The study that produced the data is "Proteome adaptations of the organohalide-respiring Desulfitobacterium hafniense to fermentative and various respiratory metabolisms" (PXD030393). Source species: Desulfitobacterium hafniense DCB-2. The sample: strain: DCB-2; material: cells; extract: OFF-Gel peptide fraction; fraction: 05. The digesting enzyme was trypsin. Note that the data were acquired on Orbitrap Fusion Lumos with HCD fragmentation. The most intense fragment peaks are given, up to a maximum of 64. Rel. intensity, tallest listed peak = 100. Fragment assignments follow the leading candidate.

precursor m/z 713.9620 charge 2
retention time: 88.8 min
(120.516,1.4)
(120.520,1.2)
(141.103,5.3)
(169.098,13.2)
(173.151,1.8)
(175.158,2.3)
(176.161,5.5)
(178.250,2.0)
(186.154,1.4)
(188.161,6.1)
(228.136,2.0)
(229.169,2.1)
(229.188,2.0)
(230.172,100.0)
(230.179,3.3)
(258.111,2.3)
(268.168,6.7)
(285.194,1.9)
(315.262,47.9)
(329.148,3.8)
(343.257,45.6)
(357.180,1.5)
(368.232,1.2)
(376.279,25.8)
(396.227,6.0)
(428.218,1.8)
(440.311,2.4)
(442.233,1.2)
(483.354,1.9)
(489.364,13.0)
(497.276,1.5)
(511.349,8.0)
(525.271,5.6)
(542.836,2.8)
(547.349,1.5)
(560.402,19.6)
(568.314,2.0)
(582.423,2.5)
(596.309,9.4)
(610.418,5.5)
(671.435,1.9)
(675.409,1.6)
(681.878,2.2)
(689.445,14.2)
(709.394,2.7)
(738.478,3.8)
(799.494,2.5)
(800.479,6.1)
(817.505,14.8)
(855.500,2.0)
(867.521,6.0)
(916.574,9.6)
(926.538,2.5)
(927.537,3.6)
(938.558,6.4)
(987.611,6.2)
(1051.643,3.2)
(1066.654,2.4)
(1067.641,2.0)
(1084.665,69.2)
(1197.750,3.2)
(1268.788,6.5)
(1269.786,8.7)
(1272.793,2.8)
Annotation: 376.279 y1 +K(+229.16); 489.364 y2 +I; 560.402 y3 +A; 689.445 y4 +E; 817.505 y5 +Q; 916.574 y6 +V; 987.611 y7 +A; 1084.665 y8 +P; 542.836 y8 2+; 343.257 b1 +(+229.16)-I; 440.311 b2 +P; 511.349 b3 +A; 610.418 b4 +V; 738.478 b5 +Q; 867.521 b6 +E; 938.558 b7 +A; 1051.643 b8 +I; 671.435 y4-H2O; 799.494 y5-H2O; 800.479 y5-NH3; 1066.654 y8-H2O; 1067.641 y8-NH3; 315.262 a1; 483.354 a3; 582.423 a4; 141.103 int(PA-CO); 169.098 int(PA); 228.136 int(VQ); 258.111 int(QE); 268.168 int(PAV); 329.148 int(QEA); 357.180 int(VQE); 396.227 int(PAVQ); 428.218 int(AVQE); 442.233 int(QEAI); 525.271 int(PAVQE); 596.309 int(PAVQEA); 230.172 whole tag
Peptide call: (+229.16)-IPAVQEAIK(+229.16)
Estimated confidence: 99%
Elemental formula: C60[13C]8H117N13[15N]2O17
Calculated monoisotopic mass: 1425.8961 Da
Explained intensity: 87%
Bond coverage: 8 of 8
Protein match: Chaperone protein DnaK (dnaK, B8FUN4)
Location: 317-325
Precursor neutral mass: 1425.909 Da
Residues whose order the peaks leave open: none